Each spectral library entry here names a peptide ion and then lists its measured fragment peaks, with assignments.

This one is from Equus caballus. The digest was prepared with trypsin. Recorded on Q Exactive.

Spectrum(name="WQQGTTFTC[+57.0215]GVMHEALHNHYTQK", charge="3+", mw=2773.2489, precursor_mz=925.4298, moz=np.array([101.072, 110.072, 115.055, 119.082, 120.081, 129.066, 129.103, 130.066, 130.087, 132.081, 136.076, 142.066, 147.113, 159.092, 170.061, 170.097, 175.120, 181.061, 185.093, 187.087, 203.104, 204.114, 215.119, 221.129, 225.102, 230.114, 239.115, 240.098, 242.114, 249.124, 252.110, 253.098, 258.145, 267.109, 275.172, 287.151, 298.119, 315.146, 353.147, 371.158, 376.220, 428.288, 443.205, 450.302, 481.207, 539.284, 676.342, 790.385, 832.906, 903.989, 912.918, 916.493, 927.448, 963.437, 963.942, 1037.475, 1040.526, 1111.568, 1222.055, 1240.609, 1322.658, 1377.667, 1378.670, 1508.710]), ab=np.array([85, 170, 34, 32, 74, 32, 95, 127, 50, 120, 39, 36, 62, 1000, 594, 30, 63, 54, 43, 167, 28, 287, 76, 36, 58, 55, 31, 50, 45, 32, 61, 35, 45, 32, 39, 49, 247, 183, 39, 34, 114, 57, 29, 35, 34, 85, 67, 67, 31, 33, 35, 32, 83, 33, 47, 38, 33, 45, 34, 53, 31, 40, 45, 49]), label=["imm(Q)", "imm(H)", "", "", "imm(F)", "", "y(1)-H2O", "", "y(1)-NH3", "", "imm(Y)", "", "y(1)", "imm(W)", "", "", "", "", "internal TT-H2O", "", "internal TT", "", "", "internal TF-CO", "", "internal TQ", "internal HE-CO", "", "", "internal TF", "internal HN", "", "y(2)-NH3", "internal HE", "y(2)", "a(2)", "b(2)-NH3", "b(2)", "", "", "y(3)", "", "b(3)", "", "", "y(4)", "y(5)", "y(6)", "y(14)^2", "", "y(15)^2", "", "y(7)", "y(16)^2", "y(16)^2 13C", "", "y(8)", "y(9)", "y(21)-NH3^2", "y(10)", "", "y(11)", "y(11) 13C", "y(12)"])
Certainty: 99%

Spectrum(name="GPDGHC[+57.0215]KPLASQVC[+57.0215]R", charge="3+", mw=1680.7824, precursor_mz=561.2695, moz=np.array([101.072, 110.072, 127.087, 129.103, 130.087, 133.043, 147.113, 155.082, 158.093, 167.093, 175.119, 183.149, 187.144, 195.088, 201.124, 211.144, 229.119, 270.108, 274.188, 276.156, 286.140, 287.136, 289.134, 318.124, 333.178, 434.218, 446.261, 464.189, 483.214, 624.220, 649.309, 720.347, 752.315, 833.427, 930.484]), ab=np.array([190, 493, 934, 949, 99, 165, 377, 267, 197, 96, 356, 394, 264, 157, 278, 206, 332, 223, 169, 162, 209, 197, 305, 150, 475, 283, 327, 189, 152, 170, 711, 1000, 167, 267, 788]), label=["imm(Q)", "imm(H)", "a(2)", "", "", "imm(C(cam))", "", "b(2)", "y(1)-NH3", "internal GH-CO", "y(1)", "internal PL-CO", "", "internal GH", "", "internal PL", "", "b(3)", "", "", "", "internal ASQ", "internal C[+57.0215]K", "y(2)-NH3", "", "y(3)", "", "b(5)", "internal GHC[+57.0215]K", "b(6)", "y(5)", "y(6)", "b(7)", "y(7)", "y(8)"])
Certainty: 99%